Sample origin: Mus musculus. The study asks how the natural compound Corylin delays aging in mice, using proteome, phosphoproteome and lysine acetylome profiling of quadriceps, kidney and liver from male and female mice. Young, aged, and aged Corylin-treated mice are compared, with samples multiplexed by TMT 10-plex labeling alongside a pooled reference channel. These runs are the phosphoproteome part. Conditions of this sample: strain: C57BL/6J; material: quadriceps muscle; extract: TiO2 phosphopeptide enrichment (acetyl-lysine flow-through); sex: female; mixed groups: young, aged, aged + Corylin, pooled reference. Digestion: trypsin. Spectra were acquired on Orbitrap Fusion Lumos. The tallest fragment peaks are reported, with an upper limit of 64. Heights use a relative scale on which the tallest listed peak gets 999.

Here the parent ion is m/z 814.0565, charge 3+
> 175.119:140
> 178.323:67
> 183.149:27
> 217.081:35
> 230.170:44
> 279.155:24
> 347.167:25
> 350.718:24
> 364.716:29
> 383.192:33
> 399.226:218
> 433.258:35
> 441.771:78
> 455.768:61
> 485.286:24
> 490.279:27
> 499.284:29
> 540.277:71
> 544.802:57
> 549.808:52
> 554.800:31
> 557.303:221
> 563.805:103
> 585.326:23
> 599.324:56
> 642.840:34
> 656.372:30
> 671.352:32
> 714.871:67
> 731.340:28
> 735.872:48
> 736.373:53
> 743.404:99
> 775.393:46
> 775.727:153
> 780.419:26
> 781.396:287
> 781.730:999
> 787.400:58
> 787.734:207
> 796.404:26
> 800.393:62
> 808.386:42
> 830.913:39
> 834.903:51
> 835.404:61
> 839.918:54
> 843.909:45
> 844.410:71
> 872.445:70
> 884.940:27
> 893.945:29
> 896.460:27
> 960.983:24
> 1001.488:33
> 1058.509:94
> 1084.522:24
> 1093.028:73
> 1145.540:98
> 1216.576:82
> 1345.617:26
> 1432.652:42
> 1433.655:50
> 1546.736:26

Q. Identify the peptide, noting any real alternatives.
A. [+229.1629]-VERGGS[+79.9663]ISEASGEESVPLGDR
Match confidence: near certain, 99%

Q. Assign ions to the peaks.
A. {"175.119": "y1+", "347.167": "y3+", "557.303": "y5+", "279.155": "y5++", "656.372": "y6+", "743.404": "y7+", "872.445": "y8+", "1001.488": "y9+", "1058.509": "y10+", "1145.540": "y11+", "1216.576": "y12+", "1345.617": "y13+", "1432.652": "y14+", "364.716": "b5++", "540.277": "y5-NH3+", "399.226": "b6-H3PO4++", "455.768": "b7-H3PO4++", "499.284": "b8-H3PO4++", "563.805": "b9-H3PO4++", "599.324": "b10-H3PO4++", "642.840": "b11-H3PO4++", "671.352": "b12-H3PO4++", "735.872": "b13-H3PO4++", "800.393": "b14-H3PO4++", "843.909": "b15-H3PO4++", "781.396": "precursor-H3PO4+++", "808.386": "precursor-NH3+++", "217.081": "internal SE", "383.192": "internal PLGD", "230.170": "cleaved tag", "736.373": "b13-H3PO4++ isotope", "844.410": "b15-H3PO4++ isotope", "1433.655": "y14+ isotope"}

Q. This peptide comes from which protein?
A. Junctional sarcoplasmic reticulum protein 1 (Jsrp1, Q3MI48), residues 218 to 238.

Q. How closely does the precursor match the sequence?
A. Calculated m/z: 814.0567; error: -0.2 ppm.

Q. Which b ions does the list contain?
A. b5.

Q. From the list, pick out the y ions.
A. y1, y3, y5, y6, y7, y8, y9, y10, y11, y12, y13 and y14.